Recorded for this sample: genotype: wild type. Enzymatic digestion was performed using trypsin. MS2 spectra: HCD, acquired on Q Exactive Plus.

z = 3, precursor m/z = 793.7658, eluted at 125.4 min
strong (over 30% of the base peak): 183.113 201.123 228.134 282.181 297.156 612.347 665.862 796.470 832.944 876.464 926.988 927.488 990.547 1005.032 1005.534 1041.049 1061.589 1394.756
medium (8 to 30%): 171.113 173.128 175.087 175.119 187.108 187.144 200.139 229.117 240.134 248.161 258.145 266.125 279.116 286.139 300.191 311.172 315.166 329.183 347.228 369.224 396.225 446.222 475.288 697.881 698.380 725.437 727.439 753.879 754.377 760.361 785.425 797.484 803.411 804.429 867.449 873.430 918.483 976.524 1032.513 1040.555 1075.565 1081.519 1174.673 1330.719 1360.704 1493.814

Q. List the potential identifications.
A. ISVAGVTSGNVGYLAH[+57.0215]AIHQVTK
Certainty: 90%

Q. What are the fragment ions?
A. 171.113 (internal-VA), 173.128 (a2), 183.113 (b2-H2O), 187.108 (internal-SV), 200.139 (internal-QV-CO), 201.123 (b2), 228.134 (internal-QV), 240.134 (internal-SVA-H2O), 248.161 (y2), 258.145 (internal-SVA), 266.125 (internal-AH[+57.0215]), 282.181 (b3-H2O), 300.191 (b3), 311.172 (internal-QVT-H2O), 315.166 (internal-SVAG), 329.183 (internal-QVT), 347.228 (y3), 475.288 (y4), 612.347 (y5), 697.881 (y12++), 698.380 (y12++ isotope), 725.437 (y6), 796.470 (y7), 804.429 (y14++), 832.944 (y15++), 867.449 (y16-H2O++), 876.464 (y16++), 918.483 (y17-NH3++), 926.988 (y17++), 927.488 (y17++ isotope), 976.524 (y18++), 990.547 (y8), 1005.032 (y19++), 1005.534 (y19++ isotope), 1040.555 (y20++), 1041.049 (y20++ isotope), 1061.589 (y9), 1174.673 (y10), 1394.756 (y12), 1493.814 (y13)

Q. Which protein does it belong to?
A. Aspartate aminotransferase, mitochondrial (Got2, P05202), residues 408 to 430.

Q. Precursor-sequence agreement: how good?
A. The calculated m/z comes out at 793.7642, for an error of +2.1 ppm.